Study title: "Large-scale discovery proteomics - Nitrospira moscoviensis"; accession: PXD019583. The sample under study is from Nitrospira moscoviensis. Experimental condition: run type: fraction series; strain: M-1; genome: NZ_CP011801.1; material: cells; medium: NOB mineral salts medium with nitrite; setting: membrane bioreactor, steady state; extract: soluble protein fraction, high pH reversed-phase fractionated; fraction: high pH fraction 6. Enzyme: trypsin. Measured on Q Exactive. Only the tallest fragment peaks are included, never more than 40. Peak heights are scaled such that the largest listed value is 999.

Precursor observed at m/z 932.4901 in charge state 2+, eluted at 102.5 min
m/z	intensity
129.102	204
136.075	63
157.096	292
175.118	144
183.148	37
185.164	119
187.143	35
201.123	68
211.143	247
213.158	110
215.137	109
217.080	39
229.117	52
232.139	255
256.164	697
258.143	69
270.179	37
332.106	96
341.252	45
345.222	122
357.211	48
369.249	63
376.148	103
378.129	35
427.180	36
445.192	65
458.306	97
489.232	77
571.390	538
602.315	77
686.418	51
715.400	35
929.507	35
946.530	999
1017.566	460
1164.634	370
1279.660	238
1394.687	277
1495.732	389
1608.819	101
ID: GVVLTDDFAPYDLLIGR
Posterior probability: 99%
Other possibilities: none
Monoisotopic mass: 1862.9778 Da | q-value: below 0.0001 | Source protein: Polyamine aminopropyltransferase (speE, A0A0K2GJR7) | Protein's organism: Nitrospira moscoviensis | Neutral mass: 1862.966 Da | Order not shown by the fragments: G1-V2, P10-Y11
Matched peaks:
129.102 a2
136.075 imm(Y)
157.096 b2
175.118 y1
185.164 int VL-CO
187.143 int LT-CO
201.123 int DL-CO
213.158 int VL
215.137 int LT
217.080 int TD
229.117 int DL
232.139 y2
256.164 b3
332.106 int TDD
341.252 a4
345.222 y3
369.249 b4
376.148 int PYD
378.129 int DDF
445.192 int LTDD
458.306 y4
489.232 int PYDL
571.390 y5
602.315 int PYDLL
686.418 y6
715.400 int PYDLLI
929.507 y8-NH3
946.530 y8
1017.566 y9
1164.634 y10
1279.660 y11
1394.687 y12
1495.732 y13
1608.819 y14